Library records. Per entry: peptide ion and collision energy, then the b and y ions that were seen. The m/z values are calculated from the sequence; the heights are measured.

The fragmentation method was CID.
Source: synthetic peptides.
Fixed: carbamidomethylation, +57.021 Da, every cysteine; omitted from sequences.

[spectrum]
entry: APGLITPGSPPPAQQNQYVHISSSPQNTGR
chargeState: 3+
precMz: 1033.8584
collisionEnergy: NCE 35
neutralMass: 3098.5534
m/z 452.2867 intensity 3 ann b5
m/z 553.3344 intensity 5 ann b6
m/z 672.3423 intensity 3 ann y6
m/z 759.3744 intensity 2 ann y7
m/z 794.4407 intensity 6 ann b9
m/z 844.4109 intensity 1 ann y15 2+
m/z 846.4064 intensity 2 ann y8
m/z 933.4385 intensity 9 ann y9
m/z 1046.5225 intensity 3 ann y10
m/z 1056.5145 intensity 2 ann y19 2+
m/z 1084.0684 intensity 2 ann b21 2+
m/z 1105.0409 intensity 2 ann y20 2+
m/z 1153.5673 intensity 64 ann y21 2+
m/z 1183.5814 intensity 5 ann y11
m/z 1197.0833 intensity 7 ann y22 2+
m/z 1225.5940 intensity 8 ann y23 2+
m/z 1274.1204 intensity 100 ann y24 2+
m/z 1282.6498 intensity 1 ann y12
m/z 1324.6442 intensity 40 ann y25 2+
m/z 1381.1863 intensity 11 ann y26 2+
m/z 1466.2390 intensity 1 ann y28 2+

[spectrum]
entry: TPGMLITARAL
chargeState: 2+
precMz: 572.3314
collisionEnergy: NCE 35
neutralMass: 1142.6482
m/z 199.1077 intensity 7 ann b2
m/z 203.1390 intensity 2 ann y2
m/z 256.1292 intensity 12 ann b3
m/z 359.2401 intensity 19 ann y3
m/z 387.1697 intensity 19 ann b4
m/z 430.2773 intensity 24 ann y4
m/z 444.7704 intensity 3 ann y8 2+
m/z 471.2655 intensity 34 ann b9 2+
m/z 473.2811 intensity 5 ann y9 2+
m/z 500.2537 intensity 29 ann b5
m/z 506.7841 intensity 42 ann b10 2+
m/z 521.8075 intensity 54 ann y10 2+
m/z 531.3250 intensity 81 ann y5
m/z 613.3378 intensity 16 ann b6
m/z 644.4090 intensity 100 ann y6
m/z 714.3855 intensity 9 ann b7
m/z 757.4930 intensity 86 ann y7
m/z 785.4226 intensity 3 ann b8
m/z 888.5335 intensity 11 ann y8
m/z 941.5237 intensity 6 ann b9
m/z 945.5550 intensity 32 ann y9
m/z 1012.5608 intensity 3 ann b10
m/z 1042.6078 intensity 1 ann y10

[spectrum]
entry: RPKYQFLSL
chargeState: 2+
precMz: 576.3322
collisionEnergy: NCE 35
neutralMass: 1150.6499
m/z 219.1339 intensity 35 ann y2
m/z 254.1611 intensity 92 ann b2
m/z 332.2180 intensity 6 ann y3
m/z 337.1927 intensity 2 ann b5 2+
m/z 382.2561 intensity 26 ann b3
m/z 410.7269 intensity 11 ann b6 2+
m/z 449.7553 intensity 25 ann y7 2+
m/z 467.2689 intensity 100 ann b7 2+
m/z 479.2864 intensity 14 ann y4
m/z 498.2816 intensity 3 ann y8 2+
m/z 510.7849 intensity 92 ann b8 2+
m/z 545.3195 intensity 32 ann b4
m/z 607.3450 intensity 5 ann y5
m/z 673.3780 intensity 45 ann b5
m/z 770.4083 intensity 3 ann y6
m/z 820.4464 intensity 40 ann b6
m/z 898.5033 intensity 29 ann y7
m/z 933.5305 intensity 78 ann b7
m/z 995.5560 intensity 9 ann y8
m/z 1020.5625 intensity 5 ann b8

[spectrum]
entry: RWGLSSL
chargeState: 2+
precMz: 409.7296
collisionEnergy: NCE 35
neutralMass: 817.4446
m/z 132.1019 intensity 19 ann y1
m/z 219.1339 intensity 33 ann y2
m/z 257.1502 intensity 6 ann b4 2+
m/z 306.1660 intensity 28 ann y3
m/z 343.1877 intensity 17 ann b2
m/z 344.1823 intensity 11 ann b6 2+
m/z 400.2092 intensity 100 ann b3
m/z 476.2715 intensity 6 ann y5
m/z 513.2932 intensity 50 ann b4
m/z 600.3253 intensity 50 ann b5
m/z 687.3573 intensity 81 ann b6

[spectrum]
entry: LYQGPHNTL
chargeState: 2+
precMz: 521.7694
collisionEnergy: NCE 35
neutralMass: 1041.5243
m/z 233.1496 intensity 14 ann y2
m/z 242.6293 intensity 3 ann y4 2+
m/z 277.1547 intensity 17 ann b2
m/z 347.1925 intensity 3 ann y3
m/z 348.6768 intensity 1 ann b6 2+
m/z 383.6957 intensity 16 ann y7 2+
m/z 405.2133 intensity 16 ann b3
m/z 456.2221 intensity 100 ann b8 2+
m/z 462.2347 intensity 5 ann b4
m/z 465.2274 intensity 16 ann y8 2+
m/z 484.2514 intensity 9 ann y4
m/z 581.3042 intensity 6 ann y5
m/z 638.3256 intensity 33 ann y6
m/z 696.3464 intensity 5 ann b6
m/z 766.3842 intensity 24 ann y7
m/z 810.3893 intensity 12 ann b7
m/z 911.4370 intensity 5 ann b8
m/z 929.4476 intensity 4 ann y8

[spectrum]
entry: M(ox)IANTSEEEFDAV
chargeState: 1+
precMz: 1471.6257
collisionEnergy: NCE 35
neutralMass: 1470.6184
m/z 547.2545 intensity 5 ann b5
m/z 634.2865 intensity 1 ann b6
m/z 709.3039 intensity 2 ann y6
m/z 763.3291 intensity 5 ann b7
m/z 892.3717 intensity 14 ann b8
m/z 925.3785 intensity 7 ann y8
m/z 1021.4142 intensity 19 ann b9
m/z 1026.4263 intensity 2 ann y9
m/z 1140.4691 intensity 14 ann y10
m/z 1168.4827 intensity 43 ann b10
m/z 1211.5062 intensity 18 ann y11
m/z 1283.5096 intensity 99 ann b11
m/z 1354.5468 intensity 100 ann b12